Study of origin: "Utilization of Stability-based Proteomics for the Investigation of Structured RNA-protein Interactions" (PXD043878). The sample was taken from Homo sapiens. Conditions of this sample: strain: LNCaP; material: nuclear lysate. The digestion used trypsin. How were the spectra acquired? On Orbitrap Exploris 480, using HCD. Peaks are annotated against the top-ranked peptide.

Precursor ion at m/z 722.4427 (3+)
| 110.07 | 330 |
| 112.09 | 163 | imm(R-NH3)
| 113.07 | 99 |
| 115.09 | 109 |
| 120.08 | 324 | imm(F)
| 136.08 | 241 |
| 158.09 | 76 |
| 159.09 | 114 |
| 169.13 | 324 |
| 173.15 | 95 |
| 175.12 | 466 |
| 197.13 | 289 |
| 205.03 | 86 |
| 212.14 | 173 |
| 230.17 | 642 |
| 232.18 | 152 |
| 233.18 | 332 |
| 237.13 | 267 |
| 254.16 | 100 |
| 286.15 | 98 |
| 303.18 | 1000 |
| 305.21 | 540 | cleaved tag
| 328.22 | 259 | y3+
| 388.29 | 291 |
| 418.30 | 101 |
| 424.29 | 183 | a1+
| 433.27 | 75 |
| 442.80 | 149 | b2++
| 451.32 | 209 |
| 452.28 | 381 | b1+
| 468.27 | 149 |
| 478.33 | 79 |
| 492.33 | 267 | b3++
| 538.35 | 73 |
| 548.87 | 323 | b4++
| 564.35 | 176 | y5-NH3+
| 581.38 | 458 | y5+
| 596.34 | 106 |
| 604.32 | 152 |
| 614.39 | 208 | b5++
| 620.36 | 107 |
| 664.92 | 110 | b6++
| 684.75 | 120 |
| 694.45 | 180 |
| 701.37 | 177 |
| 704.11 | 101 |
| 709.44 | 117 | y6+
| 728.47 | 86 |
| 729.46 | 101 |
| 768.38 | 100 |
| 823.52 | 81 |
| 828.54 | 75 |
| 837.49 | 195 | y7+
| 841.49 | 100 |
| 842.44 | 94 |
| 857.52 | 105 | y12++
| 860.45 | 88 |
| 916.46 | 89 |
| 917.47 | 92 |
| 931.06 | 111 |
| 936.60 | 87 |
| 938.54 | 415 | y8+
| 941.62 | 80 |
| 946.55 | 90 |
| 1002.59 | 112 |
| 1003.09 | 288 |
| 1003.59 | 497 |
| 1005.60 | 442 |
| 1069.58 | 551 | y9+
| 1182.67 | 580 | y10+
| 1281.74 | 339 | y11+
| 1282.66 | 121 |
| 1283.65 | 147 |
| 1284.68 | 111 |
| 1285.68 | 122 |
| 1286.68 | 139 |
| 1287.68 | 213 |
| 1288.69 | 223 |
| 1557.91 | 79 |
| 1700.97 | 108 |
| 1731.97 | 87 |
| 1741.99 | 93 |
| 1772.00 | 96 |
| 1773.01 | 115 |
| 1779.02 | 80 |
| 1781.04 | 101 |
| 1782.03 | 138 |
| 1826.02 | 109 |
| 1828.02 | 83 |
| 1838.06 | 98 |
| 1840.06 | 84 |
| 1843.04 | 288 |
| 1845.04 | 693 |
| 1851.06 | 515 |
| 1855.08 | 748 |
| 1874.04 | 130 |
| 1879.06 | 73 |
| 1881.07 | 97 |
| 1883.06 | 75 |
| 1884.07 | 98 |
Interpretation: (+304.21)-FK(+304.21)VLMTQQPRPVL, probability 99%
Formula: C88[13C]14H171N21[15N]4O23S
Calculated monoisotopic mass: 2164.3051 Da
Mass error: +0.5 ppm
Cleavages seen: 9 of 12
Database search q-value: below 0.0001
Protein match: H/ACA ribonucleoprotein complex subunit 3 (NOP10, Q9NPE3)
Position in protein: 52-64
Measured neutral mass: 2164.306 Da